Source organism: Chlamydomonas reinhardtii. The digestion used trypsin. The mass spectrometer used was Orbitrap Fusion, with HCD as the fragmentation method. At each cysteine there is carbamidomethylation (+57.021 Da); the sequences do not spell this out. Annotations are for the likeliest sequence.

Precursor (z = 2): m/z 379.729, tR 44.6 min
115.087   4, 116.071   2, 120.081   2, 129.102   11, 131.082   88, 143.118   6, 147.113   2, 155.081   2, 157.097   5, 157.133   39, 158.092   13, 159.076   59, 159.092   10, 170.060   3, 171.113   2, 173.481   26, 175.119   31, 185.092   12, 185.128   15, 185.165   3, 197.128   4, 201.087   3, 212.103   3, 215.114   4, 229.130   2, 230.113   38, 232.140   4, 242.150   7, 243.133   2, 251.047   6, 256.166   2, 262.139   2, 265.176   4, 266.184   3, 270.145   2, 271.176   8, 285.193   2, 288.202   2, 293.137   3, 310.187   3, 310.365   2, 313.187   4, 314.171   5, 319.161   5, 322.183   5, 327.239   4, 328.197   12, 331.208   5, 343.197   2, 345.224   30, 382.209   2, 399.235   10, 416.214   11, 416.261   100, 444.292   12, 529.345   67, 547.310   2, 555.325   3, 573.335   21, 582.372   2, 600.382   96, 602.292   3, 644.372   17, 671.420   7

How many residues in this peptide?
Residues: 8.

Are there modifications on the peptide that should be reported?
No.

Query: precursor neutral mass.
Multiplying (m/z − 1.00728) by 2 gives a neutral mass of 757.443 Da.

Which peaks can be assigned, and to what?
- a(2), 131.082
- internal-GL-CO, 143.118
- internal-AL-CO, 157.133
- y(1)-NH3, 158.092
- b(2), 159.076
- internal-GL, 171.113
- y(1), 175.119
- internal-AL, 185.128
- b(3)-H2O, 212.103
- b(3), 230.113
- internal-LAG, 242.150
- internal-AAL, 256.166
- y(5)++, 265.176
- y(2)-NH3, 271.176
- y(2), 288.202
- internal-ALAG, 313.187
- y(3)-NH3, 328.197
- b(4), 343.197
- y(3), 345.224
- y(4)-NH3, 399.235
- y(4), 416.261
- y(5), 529.345
- y(6), 600.382
- y(7), 671.420

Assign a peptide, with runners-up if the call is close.
SAALAGLR
Confidence in the match: 99%
Alternatives: nothing close

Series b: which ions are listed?
b2, b3 and b4.